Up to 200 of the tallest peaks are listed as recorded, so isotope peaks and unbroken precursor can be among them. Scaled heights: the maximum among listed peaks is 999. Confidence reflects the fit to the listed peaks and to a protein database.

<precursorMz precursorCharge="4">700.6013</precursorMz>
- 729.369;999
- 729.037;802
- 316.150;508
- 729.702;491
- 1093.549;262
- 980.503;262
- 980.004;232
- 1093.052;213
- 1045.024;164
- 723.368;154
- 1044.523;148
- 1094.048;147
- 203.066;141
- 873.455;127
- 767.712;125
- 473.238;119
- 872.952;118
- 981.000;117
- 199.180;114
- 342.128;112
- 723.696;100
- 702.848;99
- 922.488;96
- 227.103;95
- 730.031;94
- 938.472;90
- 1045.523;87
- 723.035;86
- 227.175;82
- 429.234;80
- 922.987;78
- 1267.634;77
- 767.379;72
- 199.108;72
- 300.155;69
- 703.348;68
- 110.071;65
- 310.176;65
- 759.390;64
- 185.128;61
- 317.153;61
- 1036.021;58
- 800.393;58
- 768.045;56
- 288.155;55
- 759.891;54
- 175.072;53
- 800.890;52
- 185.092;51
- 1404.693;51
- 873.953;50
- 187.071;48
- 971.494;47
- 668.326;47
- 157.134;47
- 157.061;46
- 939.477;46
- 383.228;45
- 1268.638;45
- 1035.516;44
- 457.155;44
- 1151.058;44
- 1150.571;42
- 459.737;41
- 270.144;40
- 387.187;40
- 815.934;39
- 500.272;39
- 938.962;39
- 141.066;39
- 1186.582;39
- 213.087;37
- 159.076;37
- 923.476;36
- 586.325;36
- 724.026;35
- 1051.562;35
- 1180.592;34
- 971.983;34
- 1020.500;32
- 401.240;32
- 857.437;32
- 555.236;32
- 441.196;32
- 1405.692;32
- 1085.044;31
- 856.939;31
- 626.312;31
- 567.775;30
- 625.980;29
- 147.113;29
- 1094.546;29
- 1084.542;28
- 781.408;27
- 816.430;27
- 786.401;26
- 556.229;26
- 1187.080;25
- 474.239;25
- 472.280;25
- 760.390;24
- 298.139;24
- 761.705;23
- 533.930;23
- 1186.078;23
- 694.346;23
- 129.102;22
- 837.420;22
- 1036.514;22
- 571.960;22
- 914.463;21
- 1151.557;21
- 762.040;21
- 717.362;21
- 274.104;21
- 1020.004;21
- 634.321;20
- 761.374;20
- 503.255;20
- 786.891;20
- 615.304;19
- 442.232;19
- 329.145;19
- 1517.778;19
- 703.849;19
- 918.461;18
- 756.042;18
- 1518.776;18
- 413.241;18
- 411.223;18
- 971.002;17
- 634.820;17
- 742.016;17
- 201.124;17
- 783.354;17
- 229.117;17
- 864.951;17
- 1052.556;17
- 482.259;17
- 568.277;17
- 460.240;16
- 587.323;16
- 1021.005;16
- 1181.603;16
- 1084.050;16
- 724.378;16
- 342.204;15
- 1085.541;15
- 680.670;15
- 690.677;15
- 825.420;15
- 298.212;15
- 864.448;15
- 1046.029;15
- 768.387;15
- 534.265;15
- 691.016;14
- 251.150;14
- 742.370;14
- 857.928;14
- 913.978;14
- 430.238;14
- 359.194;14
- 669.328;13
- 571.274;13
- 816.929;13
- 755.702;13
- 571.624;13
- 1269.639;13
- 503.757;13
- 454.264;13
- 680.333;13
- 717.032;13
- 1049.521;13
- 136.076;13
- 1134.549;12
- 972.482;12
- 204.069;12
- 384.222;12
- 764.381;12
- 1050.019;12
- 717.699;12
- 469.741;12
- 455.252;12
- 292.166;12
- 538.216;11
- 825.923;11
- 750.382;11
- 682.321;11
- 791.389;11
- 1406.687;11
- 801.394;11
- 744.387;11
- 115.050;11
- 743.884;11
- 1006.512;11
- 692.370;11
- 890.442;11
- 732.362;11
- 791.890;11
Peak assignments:
| m/z | ion |
|---|---|
| 147.11 | y1 |
| 310.18 | y2 |
| 473.24 | y3 |
| 586.33 | y4 |
| 837.42 | y6 |
| 938.47 | y7 |
| 469.74 | y7^2+ |
| 1051.56 | y8 |
| 1180.59 | y9 |
| 1267.63 | y10 |
| 634.32 | y10^2+ |
| 1404.69 | y11 |
| 702.85 | y11^2+ |
| 1517.78 | y12 |
| 759.39 | y12^2+ |
| 815.93 | y13^2+ |
| 872.95 | y14^2+ |
| 922.49 | y15^2+ |
| 980.00 | y16^2+ |
| 1044.52 | y17^2+ |
| 1093.05 | y18^2+ |
| 729.04 | y18^3+ |
| 1150.57 | y19^2+ |
| 767.38 | y19^3+ |
| 1186.08 | y20^2+ |
| 203.07 | b2 |
| 316.15 | b3 |
| 429.23 | b4 |
| 500.27 | b5 |
| 615.30 | b6 |
| 129.10 | y1-18 |
| 292.17 | y2-18 |
| 750.38 | y12-18^2+ |
| 864.45 | y14-17^2+ |
| 913.98 | y15-17^2+ |
| 971.00 | y16-18^2+ |
| 971.49 | y16-17^2+ |
| 1035.52 | y17-18^2+ |
| 1084.05 | y18-18^2+ |
| 1084.54 | y18-17^2+ |
| 298.14 | b3-18 |
| 411.22 | b4-18 |
| 482.26 | b5-18 |
| 694.35 | b7-18 |
| 175.07 | a2 |
| 288.16 | a3 |
| 401.24 | a4 |
| 472.28 | a5 |
| 157.13 | int(LA-28) |
| 159.08 | int(AD-28) |
| 185.09 | int(DP-28) |
| 185.13 | int(LA) |
| 187.07 | int(AD) |
| 199.11 | int(PE-28) |
| 199.18 | int(LL-28) |
| 201.12 | int(DL-28) |
| 213.09 | int(DP) |
| 227.10 | int(PE) |
| 227.18 | int(LL) |
| 229.12 | int(DL) |
| 251.15 | int(LH) |
| 298.21 | int(LLA) |
| 300.16 | int(LAD) |
| 329.15 | int(DVN) |
| 342.13 | int(DPE) |
| 342.20 | int(DLL) |
| 413.24 | int(DLLA) |
| 441.20 | int(PEDV) |
| 442.23 | int(DVNI) |
| 457.16 | int(DPED) |
| 668.33 | int(PEDVNI) |
| 110.07 | immonium H |
| 136.08 | immonium Y |
| 204.07 | b2 iso1 |
| 317.15 | b3 iso1 |
| 430.24 | b4 iso1 |
| 474.24 | y3 iso1 |
| 587.32 | y4 iso1 |
| 634.82 | y10^2+ iso1 |
| 669.33 | int(PEDVNI) iso1 |
| 703.35 | y11^2+ iso1 |
| 703.85 | y11^2+ iso2 |
| 729.37 | y18^3+ iso1 |
| 729.70 | y18^3+ iso2 |
| 730.03 | y18^3+ iso3 |
| 759.89 | y12^2+ iso1 |
| 760.39 | y12^2+ iso2 |
| 767.71 | y19^3+ iso1 |
| 768.05 | y19^3+ iso2 |
| 816.43 | y13^2+ iso1 |
| 816.93 | y13^2+ iso2 |
| 864.95 | y14-17^2+ iso1 |
| 873.46 | y14^2+ iso1 |
| 873.95 | y14^2+ iso2 |
| 922.99 | y15^2+ iso1 |
| 939.48 | y7 iso1 |
| 980.50 | y16^2+ iso1 |
| 981.00 | y16^2+ iso2 |
| 1036.02 | y17-18^2+ iso1 |
| 1036.51 | y17-18^2+ iso2 |
| 1045.02 | y17^2+ iso1 |
| 1045.52 | y17^2+ iso2 |
| 1046.03 | y17^2+ iso3 |
| 1085.04 | y18-17^2+ iso1 |
| 1085.54 | y18-17^2+ iso2 |
| 1093.55 | y18^2+ iso1 |
| 1094.05 | y18^2+ iso2 |
| 1094.55 | y18^2+ iso3 |
| 1181.60 | y9 iso1 |
| 1186.58 | y20^2+ iso1 |
| 1187.08 | y20^2+ iso2 |
| 1268.64 | y10 iso1 |
| 1269.64 | y10 iso2 |
| 1405.69 | y11 iso1 |
| 1406.69 | y11 iso2 |
| 1518.78 | y12 iso1 |
Best match: SDLLADPEDVNILHSEITNHIYYK
Conf.: near certain
Alternative assignments: nothing close
Molecular formula: C125H191N31O42
Mass error: -0.1 ppm
Backbone bonds with an ion: 21 of 23
Precursor neutral mass: 2798.376 Da

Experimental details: Experimental condition: run type: standard. Note that fragmentation was by HCD. Material: synthetic peptides.